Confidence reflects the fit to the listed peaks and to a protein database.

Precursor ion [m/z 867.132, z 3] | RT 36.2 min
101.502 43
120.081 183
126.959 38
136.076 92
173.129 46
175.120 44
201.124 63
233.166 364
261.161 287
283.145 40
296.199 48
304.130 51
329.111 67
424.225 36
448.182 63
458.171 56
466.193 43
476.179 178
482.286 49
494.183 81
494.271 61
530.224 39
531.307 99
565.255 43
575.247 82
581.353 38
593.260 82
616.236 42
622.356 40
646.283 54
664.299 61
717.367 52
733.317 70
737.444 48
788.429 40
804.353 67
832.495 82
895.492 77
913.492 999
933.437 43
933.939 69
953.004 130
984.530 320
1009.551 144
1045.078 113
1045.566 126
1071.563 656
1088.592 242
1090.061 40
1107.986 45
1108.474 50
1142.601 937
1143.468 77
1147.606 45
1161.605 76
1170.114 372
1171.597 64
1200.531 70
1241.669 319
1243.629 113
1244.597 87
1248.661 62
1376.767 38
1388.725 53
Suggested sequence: IFYSALDTLAQKTGEEPLKAFEK [99%]
PTMs: none; Protein's organism: Nitratidesulfovibrio vulgaris; Observed mass: 2598.374 Da; Stretches of unproven order: I1-F2, T8-L9, A10-Q11, G14-E16, P17-L18, K19-K23
Interpreted peaks: 120.08 immonium F, 136.08 immonium Y, 233.17 a2, 261.16 b2, 424.23 b3, 622.36 y5, 788.43 y14^2+, 832.50 y7, 895.49 y16^2+, 953.00 y17^2+, 1009.55 y18^2+, 1045.08 y19^2+, 1088.59 y20^2+, 1147.61 y10, 1161.61 y21-NH3^2+, 1170.11 y21^2+, 1248.66 y11, 1376.77 y12

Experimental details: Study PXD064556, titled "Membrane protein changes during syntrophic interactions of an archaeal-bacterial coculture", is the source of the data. Organisms in this study: Nitratidesulfovibrio vulgaris str. Hildenborough and Methanococcus maripaludis S2. Sample conditions: material: whole cells; medium: CCMA medium, anaerobic, 37 °C; time: stationary phase. Digestion enzyme: trypsin. Acquisition: HCD on Orbitrap Exploris 480.